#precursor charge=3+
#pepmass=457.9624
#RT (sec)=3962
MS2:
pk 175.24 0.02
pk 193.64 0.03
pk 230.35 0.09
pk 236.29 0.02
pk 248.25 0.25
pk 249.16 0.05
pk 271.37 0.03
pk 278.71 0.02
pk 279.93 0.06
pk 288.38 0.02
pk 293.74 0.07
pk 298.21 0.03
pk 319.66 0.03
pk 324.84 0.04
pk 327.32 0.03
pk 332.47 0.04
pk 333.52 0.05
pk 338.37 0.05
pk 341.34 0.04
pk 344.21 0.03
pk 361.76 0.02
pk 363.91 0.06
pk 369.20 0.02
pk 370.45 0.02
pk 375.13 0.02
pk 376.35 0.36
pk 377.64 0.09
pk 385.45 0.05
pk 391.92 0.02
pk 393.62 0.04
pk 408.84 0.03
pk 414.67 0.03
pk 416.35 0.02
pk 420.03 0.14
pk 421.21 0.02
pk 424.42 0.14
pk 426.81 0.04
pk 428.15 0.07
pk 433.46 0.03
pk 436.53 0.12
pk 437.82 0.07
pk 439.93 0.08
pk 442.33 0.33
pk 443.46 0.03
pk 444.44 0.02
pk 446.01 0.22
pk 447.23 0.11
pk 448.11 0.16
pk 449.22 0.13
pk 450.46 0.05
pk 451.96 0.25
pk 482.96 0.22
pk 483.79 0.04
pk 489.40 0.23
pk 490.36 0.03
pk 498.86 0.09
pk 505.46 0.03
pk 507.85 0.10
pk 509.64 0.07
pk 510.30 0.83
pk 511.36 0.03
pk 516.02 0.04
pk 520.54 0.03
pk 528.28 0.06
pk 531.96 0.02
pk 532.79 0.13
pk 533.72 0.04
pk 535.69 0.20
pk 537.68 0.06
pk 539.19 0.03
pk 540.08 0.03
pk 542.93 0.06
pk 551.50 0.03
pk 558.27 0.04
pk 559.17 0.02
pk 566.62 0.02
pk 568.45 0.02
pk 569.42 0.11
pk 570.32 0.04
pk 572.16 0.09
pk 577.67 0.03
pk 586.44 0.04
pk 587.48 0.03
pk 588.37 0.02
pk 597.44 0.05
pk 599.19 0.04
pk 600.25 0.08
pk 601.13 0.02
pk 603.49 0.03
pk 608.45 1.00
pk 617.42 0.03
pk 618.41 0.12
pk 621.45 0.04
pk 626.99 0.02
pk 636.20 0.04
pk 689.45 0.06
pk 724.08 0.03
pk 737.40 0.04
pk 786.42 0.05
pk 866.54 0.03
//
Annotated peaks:
  376.35 y1
  489.40 y2
  618.41 y3
  689.45 y4
  786.42 y5
  586.44 b3
  377.64 b5++
  442.33 b6++
  498.86 b7++
  569.42 b3-NH3
  451.96 precursor-H2O+++
  490.36 y2 isotope
  570.32 b3-NH3 isotope
Rank 1: (+229.16)-RLSPAELK(+229.16) (0.99)
PTMs: a TMT 6/10/11-plex tag on the N-terminus and a TMT 6/10/11-plex tag on K8
Molecular formula: C56[13C]8H112N14[15N]2O16
Calculated monoisotopic mass: 1370.8651 Da
Precursor error: +0.2 ppm
Matched intensity: 22%
Protein match: valine--tRNA ligase (PAPYR_5117, A0ABQ8UM49)
Protein's organism: Paratrimastix pyriformis
Precursor neutral mass: 1370.865 Da
Order taken from the database: R1-S3

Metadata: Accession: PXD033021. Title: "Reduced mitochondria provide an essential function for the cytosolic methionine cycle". Species: Paratrimastix pyriformis. Recorded for this sample: material: cells; tmt channels: differential centrifugation subcellular fractions (LOPIT). Protease used: trypsin. The mass spectrometer used was Orbitrap Fusion, with CID as the fragmentation method. Fragment masses are of low resolution, good to about 0.5 m/z.